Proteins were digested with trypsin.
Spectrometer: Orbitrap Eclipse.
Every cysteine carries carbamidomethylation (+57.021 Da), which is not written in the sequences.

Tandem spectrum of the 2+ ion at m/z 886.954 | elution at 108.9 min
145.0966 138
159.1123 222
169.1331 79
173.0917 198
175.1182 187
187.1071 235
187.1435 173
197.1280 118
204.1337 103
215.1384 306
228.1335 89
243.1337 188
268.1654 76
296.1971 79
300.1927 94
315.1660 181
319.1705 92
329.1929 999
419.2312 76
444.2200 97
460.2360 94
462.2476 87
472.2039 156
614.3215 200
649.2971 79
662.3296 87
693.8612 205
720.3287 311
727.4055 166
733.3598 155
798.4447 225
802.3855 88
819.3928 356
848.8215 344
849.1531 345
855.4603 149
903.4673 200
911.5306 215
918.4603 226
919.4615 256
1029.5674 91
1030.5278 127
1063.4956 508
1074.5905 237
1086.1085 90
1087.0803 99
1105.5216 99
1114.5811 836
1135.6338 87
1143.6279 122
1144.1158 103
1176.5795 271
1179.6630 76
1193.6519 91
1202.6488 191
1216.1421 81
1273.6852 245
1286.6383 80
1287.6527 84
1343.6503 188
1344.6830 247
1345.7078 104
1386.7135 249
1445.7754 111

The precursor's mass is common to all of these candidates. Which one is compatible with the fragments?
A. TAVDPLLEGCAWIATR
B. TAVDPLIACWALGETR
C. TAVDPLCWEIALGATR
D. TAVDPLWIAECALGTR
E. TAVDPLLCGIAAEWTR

Answer: E

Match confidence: near certain
Matched peaks: 145.0966 a2; 173.0917 b2; 175.1182 y1; 462.2476 y3; 662.3296 y5; 693.8612 y12^2; 733.3598 y6; 903.4673 y8; 1063.4956 y9; 1176.5795 y10; 1386.7135 y12
Looks chimeric with: TLITAAQYLALGIDPGR [z=2] - 215.1384 b2; 329.1929 y3; 444.2200 y4; 614.3215 y6; 727.4055 y7; 798.4447 y8; 911.5306 y9; 1074.5905 y10; 1202.6488 y11; 1273.6852 y12; 1445.7754 y14